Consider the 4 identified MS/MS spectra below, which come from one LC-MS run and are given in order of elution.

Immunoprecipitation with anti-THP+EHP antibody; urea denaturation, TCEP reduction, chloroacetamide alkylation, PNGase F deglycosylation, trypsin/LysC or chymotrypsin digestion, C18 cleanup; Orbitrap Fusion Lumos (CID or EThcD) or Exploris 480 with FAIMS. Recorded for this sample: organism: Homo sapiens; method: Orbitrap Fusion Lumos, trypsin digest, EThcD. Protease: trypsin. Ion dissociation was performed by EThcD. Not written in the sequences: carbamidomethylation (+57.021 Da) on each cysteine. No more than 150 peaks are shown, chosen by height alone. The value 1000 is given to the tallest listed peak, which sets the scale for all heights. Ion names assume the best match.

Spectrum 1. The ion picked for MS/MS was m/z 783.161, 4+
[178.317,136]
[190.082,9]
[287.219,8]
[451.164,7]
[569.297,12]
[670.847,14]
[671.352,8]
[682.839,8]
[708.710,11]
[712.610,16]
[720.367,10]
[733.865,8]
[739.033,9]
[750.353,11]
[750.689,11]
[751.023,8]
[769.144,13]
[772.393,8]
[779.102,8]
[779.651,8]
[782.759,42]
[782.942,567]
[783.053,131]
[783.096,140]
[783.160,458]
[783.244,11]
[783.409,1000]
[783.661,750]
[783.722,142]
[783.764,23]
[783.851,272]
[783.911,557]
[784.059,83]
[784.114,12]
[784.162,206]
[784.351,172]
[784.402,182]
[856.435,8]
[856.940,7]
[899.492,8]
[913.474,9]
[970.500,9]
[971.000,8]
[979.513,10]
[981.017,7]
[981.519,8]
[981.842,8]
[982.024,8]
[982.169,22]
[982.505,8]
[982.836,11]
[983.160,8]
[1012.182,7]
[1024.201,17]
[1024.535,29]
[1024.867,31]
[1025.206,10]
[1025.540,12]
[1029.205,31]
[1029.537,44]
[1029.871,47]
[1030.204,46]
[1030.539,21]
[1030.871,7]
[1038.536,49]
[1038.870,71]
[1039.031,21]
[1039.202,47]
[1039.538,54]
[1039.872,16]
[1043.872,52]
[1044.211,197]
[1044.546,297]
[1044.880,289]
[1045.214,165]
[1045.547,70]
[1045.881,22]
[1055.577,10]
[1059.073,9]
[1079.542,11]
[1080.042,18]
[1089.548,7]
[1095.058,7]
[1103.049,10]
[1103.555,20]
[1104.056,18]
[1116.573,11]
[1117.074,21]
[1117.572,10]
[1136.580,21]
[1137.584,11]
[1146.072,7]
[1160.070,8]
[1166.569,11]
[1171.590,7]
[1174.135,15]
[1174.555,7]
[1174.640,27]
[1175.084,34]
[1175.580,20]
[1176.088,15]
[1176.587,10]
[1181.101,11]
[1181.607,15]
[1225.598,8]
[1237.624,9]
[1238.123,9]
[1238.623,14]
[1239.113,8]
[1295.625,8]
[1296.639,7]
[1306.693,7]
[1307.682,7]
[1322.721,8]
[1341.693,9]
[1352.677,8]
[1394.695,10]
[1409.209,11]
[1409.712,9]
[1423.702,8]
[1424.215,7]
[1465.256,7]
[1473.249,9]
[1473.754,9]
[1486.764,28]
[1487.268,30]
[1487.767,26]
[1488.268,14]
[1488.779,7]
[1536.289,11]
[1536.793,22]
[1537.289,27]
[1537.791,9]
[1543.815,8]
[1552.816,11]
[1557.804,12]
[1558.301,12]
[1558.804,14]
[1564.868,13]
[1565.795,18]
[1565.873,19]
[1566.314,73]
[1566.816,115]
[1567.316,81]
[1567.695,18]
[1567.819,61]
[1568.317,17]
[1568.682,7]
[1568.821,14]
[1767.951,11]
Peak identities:
1423.702	y27++
682.839	z12++
856.435	z15++
1116.573	z20++
1237.624	z23++
899.492	c10
1055.577	c12
1306.693	c14
981.017	c20++
1103.049	c22++
1295.625	c26++
1486.764	c29++
1565.795	z14+H
783.160	precursor++++
1043.872	precursor+++
783.409	precursor++++ isotope
783.661	precursor++++ 2nd isotope
856.940	z15++ isotope
981.519	c20++ isotope
982.024	c20++ 2nd isotope
1103.555	c22++ isotope
1104.056	c22++ 2nd isotope
1117.074	z20++ isotope
1117.572	z20++ 2nd isotope
1238.123	z23++ isotope
1238.623	z23++ 2nd isotope
1424.215	y27++ isotope
1487.268	c29++ isotope
1487.767	c29++ 2nd isotope
1488.268	c29++ 3rd isotope
Candidate: LGLPSTANAGGVHNLFVTHGDEDQAALLRR (very high)

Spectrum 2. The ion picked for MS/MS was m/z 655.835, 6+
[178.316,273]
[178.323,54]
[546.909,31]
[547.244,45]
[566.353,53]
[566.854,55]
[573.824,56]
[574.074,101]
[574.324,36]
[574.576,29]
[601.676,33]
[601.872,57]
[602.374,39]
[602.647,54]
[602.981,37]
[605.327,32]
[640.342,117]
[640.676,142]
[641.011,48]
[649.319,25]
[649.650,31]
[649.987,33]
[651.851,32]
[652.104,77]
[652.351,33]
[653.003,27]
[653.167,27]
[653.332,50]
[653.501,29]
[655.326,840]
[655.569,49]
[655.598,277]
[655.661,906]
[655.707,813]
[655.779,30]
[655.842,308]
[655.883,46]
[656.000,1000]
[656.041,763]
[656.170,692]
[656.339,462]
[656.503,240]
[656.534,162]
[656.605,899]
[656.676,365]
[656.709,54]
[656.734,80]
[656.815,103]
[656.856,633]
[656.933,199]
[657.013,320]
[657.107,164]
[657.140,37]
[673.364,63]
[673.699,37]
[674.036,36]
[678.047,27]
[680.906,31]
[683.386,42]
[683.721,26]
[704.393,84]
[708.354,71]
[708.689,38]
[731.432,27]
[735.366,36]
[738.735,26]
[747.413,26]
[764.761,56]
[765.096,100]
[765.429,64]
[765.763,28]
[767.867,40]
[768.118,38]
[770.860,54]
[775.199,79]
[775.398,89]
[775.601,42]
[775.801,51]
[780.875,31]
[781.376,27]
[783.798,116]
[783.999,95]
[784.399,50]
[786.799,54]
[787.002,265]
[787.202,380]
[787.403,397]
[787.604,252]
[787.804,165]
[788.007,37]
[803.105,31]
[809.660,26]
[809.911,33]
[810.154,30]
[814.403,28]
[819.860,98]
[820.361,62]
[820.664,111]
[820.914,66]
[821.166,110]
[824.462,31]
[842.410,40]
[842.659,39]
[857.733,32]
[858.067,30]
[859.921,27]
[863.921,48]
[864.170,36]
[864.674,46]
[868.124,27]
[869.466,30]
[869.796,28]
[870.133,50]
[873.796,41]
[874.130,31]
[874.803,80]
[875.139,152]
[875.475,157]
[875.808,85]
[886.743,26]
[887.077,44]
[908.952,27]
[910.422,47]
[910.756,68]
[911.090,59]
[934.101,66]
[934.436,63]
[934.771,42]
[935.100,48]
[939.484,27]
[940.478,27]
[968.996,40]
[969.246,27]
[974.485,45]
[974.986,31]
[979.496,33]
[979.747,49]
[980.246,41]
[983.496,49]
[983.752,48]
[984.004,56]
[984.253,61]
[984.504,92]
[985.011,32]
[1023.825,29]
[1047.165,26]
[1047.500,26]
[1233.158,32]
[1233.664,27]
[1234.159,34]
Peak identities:
683.386	y21+++
764.761	y23+++
803.105	y24+++
566.353	z12++
601.872	z13++
680.906	z15++
731.432	z16++
678.047	z21+++
819.860	b14++
546.909	b14+++
824.462	c7
939.484	c8
770.860	c13++
857.733	c22+++
886.743	c23+++
910.422	c24+++
934.101	c25+++
653.003	precursor-NH3^6
786.799	precursor^5
547.244	b14+++ isotope
566.854	z12++ isotope
602.374	z13++ isotope
653.167	precursor-NH3^6 isotope
653.332	precursor-NH3^6 2nd isotope
653.501	precursor-NH3^6 3rd isotope
683.721	y21+++ isotope
765.096	y23+++ isotope
765.429	y23+++ 2nd isotope
765.763	y23+++ 3rd isotope
820.361	b14++ isotope
858.067	c22+++ isotope
887.077	c23+++ isotope
910.756	c24+++ isotope
911.090	c24+++ 2nd isotope
934.436	c25+++ isotope
934.771	c25+++ 2nd isotope
935.100	c25+++ 3rd isotope
Candidate: HVIKAEEDELDDEDPFADLRDTSAAAPVAAPKPVAVK (high)

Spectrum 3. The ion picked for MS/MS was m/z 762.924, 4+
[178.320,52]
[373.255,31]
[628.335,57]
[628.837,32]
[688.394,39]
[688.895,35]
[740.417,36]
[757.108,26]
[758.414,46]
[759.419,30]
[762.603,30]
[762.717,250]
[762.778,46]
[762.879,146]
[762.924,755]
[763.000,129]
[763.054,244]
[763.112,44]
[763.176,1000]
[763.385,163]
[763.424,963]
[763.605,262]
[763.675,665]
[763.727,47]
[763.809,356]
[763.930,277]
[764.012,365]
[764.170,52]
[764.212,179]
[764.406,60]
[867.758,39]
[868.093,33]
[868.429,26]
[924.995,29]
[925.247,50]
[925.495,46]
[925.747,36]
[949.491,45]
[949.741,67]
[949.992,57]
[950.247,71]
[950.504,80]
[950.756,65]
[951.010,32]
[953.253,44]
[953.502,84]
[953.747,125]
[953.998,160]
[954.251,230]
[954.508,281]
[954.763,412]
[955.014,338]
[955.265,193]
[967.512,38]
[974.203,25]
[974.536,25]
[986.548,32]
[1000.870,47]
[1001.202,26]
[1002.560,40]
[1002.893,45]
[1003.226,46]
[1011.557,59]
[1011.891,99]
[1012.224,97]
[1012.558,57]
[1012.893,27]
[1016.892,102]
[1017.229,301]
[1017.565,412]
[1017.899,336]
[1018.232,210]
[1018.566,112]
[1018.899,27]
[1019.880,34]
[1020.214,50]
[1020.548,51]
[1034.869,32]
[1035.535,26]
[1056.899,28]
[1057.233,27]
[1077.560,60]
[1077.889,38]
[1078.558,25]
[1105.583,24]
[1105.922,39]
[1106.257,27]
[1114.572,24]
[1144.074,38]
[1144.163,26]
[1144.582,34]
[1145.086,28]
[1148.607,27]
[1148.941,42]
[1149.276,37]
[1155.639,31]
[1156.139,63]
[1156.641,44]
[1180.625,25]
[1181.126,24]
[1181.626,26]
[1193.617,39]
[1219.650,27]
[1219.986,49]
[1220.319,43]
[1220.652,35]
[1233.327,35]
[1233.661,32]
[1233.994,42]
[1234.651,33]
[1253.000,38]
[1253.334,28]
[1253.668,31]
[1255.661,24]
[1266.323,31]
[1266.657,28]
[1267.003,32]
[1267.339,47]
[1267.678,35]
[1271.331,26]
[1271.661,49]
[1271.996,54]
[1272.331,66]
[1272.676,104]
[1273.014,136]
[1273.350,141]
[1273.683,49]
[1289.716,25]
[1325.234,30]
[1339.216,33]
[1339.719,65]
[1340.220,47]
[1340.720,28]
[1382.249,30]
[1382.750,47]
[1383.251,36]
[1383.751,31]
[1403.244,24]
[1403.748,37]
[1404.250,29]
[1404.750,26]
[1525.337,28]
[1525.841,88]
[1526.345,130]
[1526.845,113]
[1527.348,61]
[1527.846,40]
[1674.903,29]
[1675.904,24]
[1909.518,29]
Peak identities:
740.417	z7
688.394	z13++
967.512	z19++
1339.216	z26++
1403.244	z27++
373.255	c3
1674.903	c16
1155.639	c22++
1382.249	c27++
758.414	precursor-H2O++++
762.924	precursor++++
1016.892	precursor+++
688.895	z13++ isotope
1017.229	precursor+++ isotope
1017.565	precursor+++ 2nd isotope
1017.899	precursor+++ 3rd isotope
1156.139	c22++ isotope
1156.641	c22++ 2nd isotope
1339.719	z26++ isotope
1340.220	z26++ 2nd isotope
1340.720	z26++ 3rd isotope
1382.750	c27++ isotope
1383.251	c27++ 2nd isotope
1383.751	c27++ 3rd isotope
1403.748	z27++ isotope
1404.250	z27++ 2nd isotope
1404.750	z27++ 3rd isotope
1675.904	c16 isotope
Candidate: KVQLPFVMGVMADLAGKPAEPLAPVADRK (high)

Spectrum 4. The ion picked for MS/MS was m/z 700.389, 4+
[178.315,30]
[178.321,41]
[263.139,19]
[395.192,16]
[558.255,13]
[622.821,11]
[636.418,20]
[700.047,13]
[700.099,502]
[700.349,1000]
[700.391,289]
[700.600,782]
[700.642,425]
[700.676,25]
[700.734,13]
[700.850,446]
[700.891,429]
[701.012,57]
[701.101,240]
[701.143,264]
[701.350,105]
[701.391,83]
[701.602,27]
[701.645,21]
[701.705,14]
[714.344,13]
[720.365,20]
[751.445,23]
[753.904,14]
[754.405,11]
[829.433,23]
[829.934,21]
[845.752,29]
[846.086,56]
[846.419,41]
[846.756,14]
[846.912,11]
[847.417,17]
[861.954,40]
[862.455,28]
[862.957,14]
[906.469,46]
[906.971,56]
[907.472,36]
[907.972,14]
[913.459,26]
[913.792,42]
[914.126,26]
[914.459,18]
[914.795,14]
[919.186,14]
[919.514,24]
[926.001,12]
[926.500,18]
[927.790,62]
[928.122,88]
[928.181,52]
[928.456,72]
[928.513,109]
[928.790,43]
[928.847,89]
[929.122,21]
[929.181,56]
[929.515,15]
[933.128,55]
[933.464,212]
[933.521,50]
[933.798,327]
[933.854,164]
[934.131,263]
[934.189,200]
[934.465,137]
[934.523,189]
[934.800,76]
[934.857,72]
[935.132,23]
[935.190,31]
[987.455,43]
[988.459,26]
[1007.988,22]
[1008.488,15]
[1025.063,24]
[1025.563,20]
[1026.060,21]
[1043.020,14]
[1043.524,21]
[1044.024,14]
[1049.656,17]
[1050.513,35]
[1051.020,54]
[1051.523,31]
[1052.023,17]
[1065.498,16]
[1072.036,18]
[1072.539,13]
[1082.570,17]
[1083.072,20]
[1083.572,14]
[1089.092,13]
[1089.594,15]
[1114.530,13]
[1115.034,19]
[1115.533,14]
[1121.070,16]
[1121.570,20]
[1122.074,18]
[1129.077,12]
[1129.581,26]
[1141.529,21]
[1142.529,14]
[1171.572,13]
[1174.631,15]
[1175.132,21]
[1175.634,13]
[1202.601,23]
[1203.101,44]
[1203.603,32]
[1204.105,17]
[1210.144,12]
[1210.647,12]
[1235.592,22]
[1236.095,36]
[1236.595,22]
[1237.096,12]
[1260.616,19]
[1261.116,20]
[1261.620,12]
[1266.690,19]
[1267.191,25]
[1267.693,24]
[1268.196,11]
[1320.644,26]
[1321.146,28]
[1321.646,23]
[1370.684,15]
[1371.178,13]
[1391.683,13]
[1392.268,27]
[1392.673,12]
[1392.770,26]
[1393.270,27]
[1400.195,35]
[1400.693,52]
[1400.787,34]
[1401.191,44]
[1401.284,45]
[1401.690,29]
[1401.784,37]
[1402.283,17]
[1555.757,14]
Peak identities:
861.954	y15++
753.904	z13++
1025.063	z18++
1082.570	z19++
1174.631	z21++
1210.144	z22++
1266.690	z23++
636.418	c6
751.445	c7
1089.092	c20++
700.391	precursor++++
933.521	precursor+++
700.642	precursor++++ isotope
754.405	z13++ isotope
862.455	y15++ isotope
862.957	y15++ 2nd isotope
1025.563	z18++ isotope
1026.060	z18++ 2nd isotope
1083.072	z19++ isotope
1083.572	z19++ 2nd isotope
1089.594	c20++ isotope
1175.132	z21++ isotope
1175.634	z21++ 2nd isotope
1210.647	z22++ isotope
1267.191	z23++ isotope
1267.693	z23++ 2nd isotope
1268.196	z23++ 3rd isotope
Candidate: HIIALADTLKAEELLGLDNETILHR (high)